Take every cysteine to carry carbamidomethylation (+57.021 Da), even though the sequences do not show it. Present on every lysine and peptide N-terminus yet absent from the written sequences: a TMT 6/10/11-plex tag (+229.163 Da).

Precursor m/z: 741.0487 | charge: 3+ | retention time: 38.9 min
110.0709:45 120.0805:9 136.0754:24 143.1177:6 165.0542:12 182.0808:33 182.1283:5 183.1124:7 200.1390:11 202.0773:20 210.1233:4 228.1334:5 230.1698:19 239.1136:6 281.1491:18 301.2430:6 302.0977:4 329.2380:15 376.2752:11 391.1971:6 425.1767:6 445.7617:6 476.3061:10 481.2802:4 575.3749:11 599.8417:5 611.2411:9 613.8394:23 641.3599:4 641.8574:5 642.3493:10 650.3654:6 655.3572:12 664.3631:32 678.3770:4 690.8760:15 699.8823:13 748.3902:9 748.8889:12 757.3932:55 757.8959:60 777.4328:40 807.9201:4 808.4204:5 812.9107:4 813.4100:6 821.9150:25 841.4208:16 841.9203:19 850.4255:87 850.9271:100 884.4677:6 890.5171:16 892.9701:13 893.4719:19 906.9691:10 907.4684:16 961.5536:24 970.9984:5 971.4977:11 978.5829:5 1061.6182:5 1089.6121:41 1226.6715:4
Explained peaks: 182.0808 [y1+ +Y]; 281.1491 [y2+ +V]; 329.2380 [b1+ +V]; 476.3061 [b2+ +F]; 575.3749 [b3+ +V]; 777.4328 [b5+ +SD]; 890.5171 [b6+ +L]; 961.5536 [b7+ +A]; 1089.6121 [b8+ +Q]; 1226.6715 [b9+ +H]; 613.8394 [b9++]; 664.3631 [b10++ +T]; 699.8823 [b11++ +A]; 757.3932 [b12++ +D]; 821.9150 [b13++ +E]; 850.4255 [b14++ +G]; 906.9691 [b15++ +I]; 970.9984 [b16++ +Q]; 391.1971 [y3-H2O+]; 655.3572 [b10-H2O++]; 690.8760 [b11-H2O++]; 748.3902 [b12-H2O++]; 748.8889 [b12-NH3++]; 812.9107 [b13-H2O++]; 813.4100 [b13-NH3++]; 841.4208 [b14-H2O++]; 841.9203 [b14-NH3++]; 301.2430 [a1+]; 1061.6182 [a8+]; 200.1390 [int(QV-CO)]; 228.1334 [int(QV)]; 239.1136 [int(HT)]; 302.0977 [int(DEG)]; 425.1767 [int(HTAD)]; 110.0709 [imm(H)]; 120.0805 [imm(F)]; 136.0754 [imm(Y)]; 230.1698 [tag ion]; 757.8959 [b12++ isotope]; 850.9271 [b14++ isotope]; 907.4684 [b15++ isotope]; 971.4977 [b16++ isotope]
Potential peptides:
1. VFVSDLAQHTADEGIQVY - secure
Modified residues: only the fixed ones
Elemental formula: C97[13C]4H154N23[15N]O32
Backbone bonds with an ion: 16 of 17
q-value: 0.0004
Observed mass: 2220.124 Da
Termini: one end was not made by the enzyme
Residues whose order the peaks leave open: S4-D5

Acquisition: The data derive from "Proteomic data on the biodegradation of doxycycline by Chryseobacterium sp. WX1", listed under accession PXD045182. Material from Chryseobacterium sp. P567 was analysed. Sample conditions: strain: WX1; material: cells; time: 24 h; medium: doxycycline degradation medium. The proteins underwent trypsin digestion. Tandem mass spectra were obtained on Orbitrap Exploris 480 by means of HCD fragmentation.